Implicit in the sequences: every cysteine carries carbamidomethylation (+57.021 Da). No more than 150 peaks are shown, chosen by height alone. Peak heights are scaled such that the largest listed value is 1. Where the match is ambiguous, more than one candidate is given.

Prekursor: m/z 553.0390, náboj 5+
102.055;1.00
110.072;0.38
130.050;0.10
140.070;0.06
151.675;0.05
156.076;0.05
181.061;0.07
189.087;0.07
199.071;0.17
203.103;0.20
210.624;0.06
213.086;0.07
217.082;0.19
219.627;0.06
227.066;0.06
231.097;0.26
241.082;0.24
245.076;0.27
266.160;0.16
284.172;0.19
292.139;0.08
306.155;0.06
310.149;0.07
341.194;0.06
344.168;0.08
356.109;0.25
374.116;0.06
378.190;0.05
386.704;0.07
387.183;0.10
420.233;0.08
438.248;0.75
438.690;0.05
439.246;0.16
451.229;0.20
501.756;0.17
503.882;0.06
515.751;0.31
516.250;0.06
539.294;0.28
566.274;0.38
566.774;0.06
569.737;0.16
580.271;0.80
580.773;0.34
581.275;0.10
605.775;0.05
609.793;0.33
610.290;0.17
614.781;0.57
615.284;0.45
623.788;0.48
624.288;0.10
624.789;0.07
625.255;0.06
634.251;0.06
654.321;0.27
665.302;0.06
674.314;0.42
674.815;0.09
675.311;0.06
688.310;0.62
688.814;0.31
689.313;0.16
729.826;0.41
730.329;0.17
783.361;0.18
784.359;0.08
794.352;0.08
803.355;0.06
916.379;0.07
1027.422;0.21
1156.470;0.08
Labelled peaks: 284.172: y2 +HK | 341.194: y3 +G | 438.248: y4 +P | 219.627: y4^2 | 539.294: y5 +T | 654.321: y6 +D | 783.361: y7 +E | 1156.470: y10 +EDE | 386.704: b6^2 | 451.229: b7^2 +E | 515.751: b8^2 +E | 344.168: b8^3 | 580.271: b9^2 +E | 387.183: b9^3 | 623.788: b10^2 +S | 688.310: b11^2 +E | 803.355: b13^2 +TE | 266.160: y2-18 | 420.233: y4-18 | 569.737: y10-18^2 | 634.251: y11-18^2 | 378.190: b6-17^2 | 614.781: b10-18^2 | 729.826: b12-18^2 | 794.352: b13-18^2 | 916.379: b15-18^2 | 189.087: int. ES-28 | 199.071: int. ES-18 | 203.103: int. ET-28 | 213.086: int. ET-18 | 217.082: int. ES | 227.066: int. ED-18 | 231.097: int. ET | 245.076: int. ED | 292.139: int. PGH | 102.055: imm(E) | 110.072: imm(H) | 516.250: b8^2 M+1 | 580.773: b9^2 M+1 | 581.275: b9^2 M+2 | 615.284: b10-18^2 M+1 | 624.288: b10^2 M+1 | 624.789: b10^2 M+2 | 688.814: b11^2 M+1 | 689.313: b11^2 M+2 | 730.329: b12-18^2 M+1 | 784.359: y7 M+1
Rank 1: RGHRHQEEESETEEDEEDTPGHK 99%
Explained intensity: 76%; Backbone bonds with an ion: 13 of 22; Protein match: Filaggrin-2 (FLG2, Q5D862); Taxon: Homo sapiens

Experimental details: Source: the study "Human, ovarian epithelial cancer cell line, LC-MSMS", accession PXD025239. Sample source (organism): Homo sapiens. The sample: strain: HeyA8; material: cells; genotype: ECM1 shRNA + HA-ECM1a wild type overexpression; extract: anti-HA co-IP, total cell lysate. The protease here was trypsin. Mass spectrometer: Q Exactive. Fragmentation method: HCD.